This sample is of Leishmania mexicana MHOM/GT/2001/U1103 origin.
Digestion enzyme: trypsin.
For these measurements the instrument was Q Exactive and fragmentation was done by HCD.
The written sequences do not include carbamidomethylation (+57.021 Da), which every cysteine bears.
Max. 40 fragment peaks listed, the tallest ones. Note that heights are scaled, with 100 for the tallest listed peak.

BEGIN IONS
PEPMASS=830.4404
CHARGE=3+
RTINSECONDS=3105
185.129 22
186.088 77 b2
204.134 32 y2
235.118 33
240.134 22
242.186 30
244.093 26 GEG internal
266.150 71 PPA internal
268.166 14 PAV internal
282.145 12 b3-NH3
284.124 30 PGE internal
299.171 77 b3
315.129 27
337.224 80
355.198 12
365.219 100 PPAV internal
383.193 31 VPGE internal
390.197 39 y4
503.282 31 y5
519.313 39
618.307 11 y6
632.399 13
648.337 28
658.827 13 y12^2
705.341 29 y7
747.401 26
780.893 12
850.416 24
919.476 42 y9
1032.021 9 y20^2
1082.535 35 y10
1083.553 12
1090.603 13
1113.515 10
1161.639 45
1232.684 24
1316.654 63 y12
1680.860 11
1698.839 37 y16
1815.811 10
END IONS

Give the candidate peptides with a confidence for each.
NALKPPAVPGEVPHYTLSDLGEGK
Probability correct: 99%
Another precursor seems to contribute: LADQAAEDTILTTGIK, charge 2, m/z 830.44; its peaks: b2 185.129, y5 519.313, y6 632.399, y10 1090.603, y11 1161.639